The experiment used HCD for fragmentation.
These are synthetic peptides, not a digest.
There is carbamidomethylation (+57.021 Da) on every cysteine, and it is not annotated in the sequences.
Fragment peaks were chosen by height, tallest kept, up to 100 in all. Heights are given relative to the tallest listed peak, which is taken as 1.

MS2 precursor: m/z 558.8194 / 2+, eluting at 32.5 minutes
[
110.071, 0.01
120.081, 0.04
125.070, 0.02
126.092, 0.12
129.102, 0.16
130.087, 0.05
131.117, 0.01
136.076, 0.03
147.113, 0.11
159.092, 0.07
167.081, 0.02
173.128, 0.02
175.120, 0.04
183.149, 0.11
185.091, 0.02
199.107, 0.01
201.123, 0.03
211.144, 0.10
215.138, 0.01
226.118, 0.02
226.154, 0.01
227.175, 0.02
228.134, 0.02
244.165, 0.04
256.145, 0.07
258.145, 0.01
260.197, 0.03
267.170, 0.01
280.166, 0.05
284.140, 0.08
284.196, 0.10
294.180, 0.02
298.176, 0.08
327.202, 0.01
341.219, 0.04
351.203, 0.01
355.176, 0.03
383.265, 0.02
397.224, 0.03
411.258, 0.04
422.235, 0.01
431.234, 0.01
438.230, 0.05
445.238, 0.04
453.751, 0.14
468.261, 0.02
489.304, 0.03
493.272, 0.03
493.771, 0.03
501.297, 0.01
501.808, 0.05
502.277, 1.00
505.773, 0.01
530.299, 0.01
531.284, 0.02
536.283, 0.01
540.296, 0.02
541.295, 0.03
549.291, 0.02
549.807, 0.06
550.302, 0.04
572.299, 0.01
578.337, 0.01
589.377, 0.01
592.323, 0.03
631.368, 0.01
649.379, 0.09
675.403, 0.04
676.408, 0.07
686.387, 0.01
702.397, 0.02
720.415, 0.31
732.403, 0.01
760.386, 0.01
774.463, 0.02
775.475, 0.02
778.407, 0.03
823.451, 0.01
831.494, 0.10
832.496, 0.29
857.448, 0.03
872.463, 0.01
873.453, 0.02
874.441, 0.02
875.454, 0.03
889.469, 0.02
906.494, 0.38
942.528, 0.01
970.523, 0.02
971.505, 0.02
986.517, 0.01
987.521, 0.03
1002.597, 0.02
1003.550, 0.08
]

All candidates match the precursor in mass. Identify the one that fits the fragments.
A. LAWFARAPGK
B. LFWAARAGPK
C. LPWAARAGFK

Option C, LPWAARAGFK.

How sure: firm, 99%
Marked peaks: immonium F = 120.081, y1-H2O = 129.102, y1-NH3 = 130.087, y1 = 147.113, immonium W = 159.092, a2 = 183.149, b2 = 211.144, internal PW-CO = 256.145, internal PW = 284.140, y2 = 294.180, y3 = 351.203, internal PWA = 355.176, b3 = 397.224, y4 = 422.235, y8-NH3++ = 445.238, y8++ = 453.751, b4 = 468.261, y9++ = 502.277, p-NH3++ = 550.302, y5 = 578.337, y6 = 649.379, y7 = 720.415, b8 = 823.451, y8-NH3 = 889.469, y8 = 906.494, a9 = 942.528, b9 = 970.523, y9-NH3 = 986.517, y9 = 1003.550